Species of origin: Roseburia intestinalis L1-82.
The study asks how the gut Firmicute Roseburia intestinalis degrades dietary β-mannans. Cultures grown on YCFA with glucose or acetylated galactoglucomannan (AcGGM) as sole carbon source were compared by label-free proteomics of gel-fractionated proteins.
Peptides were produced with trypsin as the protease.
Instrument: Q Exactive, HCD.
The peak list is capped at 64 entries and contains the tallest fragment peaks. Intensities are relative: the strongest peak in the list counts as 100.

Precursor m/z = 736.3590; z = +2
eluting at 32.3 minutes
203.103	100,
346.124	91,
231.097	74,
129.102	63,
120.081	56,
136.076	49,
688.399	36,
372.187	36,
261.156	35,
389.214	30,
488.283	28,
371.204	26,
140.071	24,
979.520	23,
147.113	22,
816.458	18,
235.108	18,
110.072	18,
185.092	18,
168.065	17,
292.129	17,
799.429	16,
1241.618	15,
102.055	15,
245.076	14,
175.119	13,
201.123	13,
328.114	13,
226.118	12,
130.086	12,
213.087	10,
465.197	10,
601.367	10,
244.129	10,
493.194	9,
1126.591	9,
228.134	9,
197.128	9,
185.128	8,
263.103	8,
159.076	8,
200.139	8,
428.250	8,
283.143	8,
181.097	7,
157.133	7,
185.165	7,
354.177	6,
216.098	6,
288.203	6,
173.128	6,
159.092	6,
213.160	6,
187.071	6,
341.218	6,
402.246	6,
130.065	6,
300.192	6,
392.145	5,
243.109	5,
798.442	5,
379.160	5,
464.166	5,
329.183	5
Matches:
  TEDFYQSLVQNK	0.99
Molecular formula: C65H98N16O23 | Theoretical neutral mass: 1470.6991 Da | Precursor mass error: +3.0 ppm | Bond coverage: 10 of 11 | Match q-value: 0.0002 | Protein match: Phosphoglycerate mutase family protein (pspA, C7G9S0) | Neutral mass: 1470.703 Da | Order not shown by the fragments: T1-E2
Assigned peaks: y1 +K 147.113; y2 +N 261.156; y3 +Q 389.214; y4 +V 488.283; y5 +L 601.367; y6 +S 688.399; y7 +Q 816.458; y8 +Y 979.520; y9 +F 1126.591; y10 +D 1241.618; b2 +TE 231.097; b3 +D 346.124; b4 +F 493.194; y1-H2O 129.102; y1-NH3 130.086; y2-NH3 244.129; y3-H2O 371.204; y3-NH3 372.187; y7-H2O 798.442; y7-NH3 799.429; b2-H2O 213.087; b3-H2O 328.114; a2 203.103; a4 465.197; int SL-CO 173.128; int LV-CO 185.165; int VQ-CO 200.139; int SL 201.123; int LV 213.160; int QS 216.098; int VQ 228.134; int DF-CO 235.108; int QN 243.109; int ED 245.076; int DF 263.103; int YQ 292.129; int SLV 300.192; int QSL 329.183; int LVQ 341.218; int YQS 379.160; int EDF 392.145; int QSLV 428.250; imm E 102.055; imm F 120.081; imm Y 136.076